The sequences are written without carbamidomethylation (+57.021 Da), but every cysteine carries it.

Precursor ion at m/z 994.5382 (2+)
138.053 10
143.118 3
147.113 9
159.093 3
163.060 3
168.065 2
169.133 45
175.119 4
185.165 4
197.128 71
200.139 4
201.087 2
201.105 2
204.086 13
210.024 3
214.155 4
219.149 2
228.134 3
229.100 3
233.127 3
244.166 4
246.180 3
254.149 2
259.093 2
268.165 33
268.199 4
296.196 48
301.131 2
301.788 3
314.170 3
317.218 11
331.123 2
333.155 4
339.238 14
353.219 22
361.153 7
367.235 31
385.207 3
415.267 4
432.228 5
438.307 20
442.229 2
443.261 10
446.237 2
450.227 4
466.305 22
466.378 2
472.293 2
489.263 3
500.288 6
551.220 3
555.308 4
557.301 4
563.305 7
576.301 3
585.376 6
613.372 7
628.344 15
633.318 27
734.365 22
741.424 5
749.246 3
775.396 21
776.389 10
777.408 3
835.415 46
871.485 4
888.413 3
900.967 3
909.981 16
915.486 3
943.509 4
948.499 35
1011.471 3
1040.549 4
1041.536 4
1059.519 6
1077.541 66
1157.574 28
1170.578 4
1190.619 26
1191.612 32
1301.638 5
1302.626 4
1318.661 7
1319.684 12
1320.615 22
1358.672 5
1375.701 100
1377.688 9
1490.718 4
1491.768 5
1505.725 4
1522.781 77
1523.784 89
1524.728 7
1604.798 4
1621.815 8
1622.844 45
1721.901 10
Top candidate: GLPVVFGQIEITTGSGDAVK
Confidence: almost certain
PTMs: none
Formula: C89H146N22O29
Calculated monoisotopic mass: 1987.0626 Da
Bond coverage: 15 of 19
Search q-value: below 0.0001
Taxon: Sordaria macrospora
Interpreted peaks:
a(2)	143.118
y(1)	147.113
PV-CO internal	169.133
PV internal	197.128
y(2)	246.180
b(3)	268.165
PVV internal	296.196
y(3)	317.218
SGDA internal	331.123
FGQ internal	333.155
a(4)	339.238
b(4)	367.235
a(5)	438.307
PVVF internal	443.261
FGQI internal	446.237
b(5)	466.305
y(5)	489.263
PVVFG internal	500.288
y(6)	576.301
a(6)	585.376
b(6)	613.372
PVVFGQ internal	628.344
y(7)	633.318
y(8)	734.365
y(9)	835.415
y(18)-NH3++	900.967
y(10)	948.499
y(11)-H2O	1059.519
y(11)	1077.541
y(12)	1190.619
y(12) isotope	1191.612
y(13)-NH3	1301.638
y(14)-NH3	1358.672
y(14)	1375.701
y(15)-NH3	1505.725
y(15)	1522.781
y(15) isotope	1523.784
y(16)-NH3	1604.798

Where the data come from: Biological source: Sordaria macrospora. Recorded for this sample: strain: R19027 (wild type); genotype: wild type; genome: PRJNA391581; material: mycelium; time: 7 days; medium: BMM liquid medium; method: trypsin digestion, pH 8. Digestion: trypsin.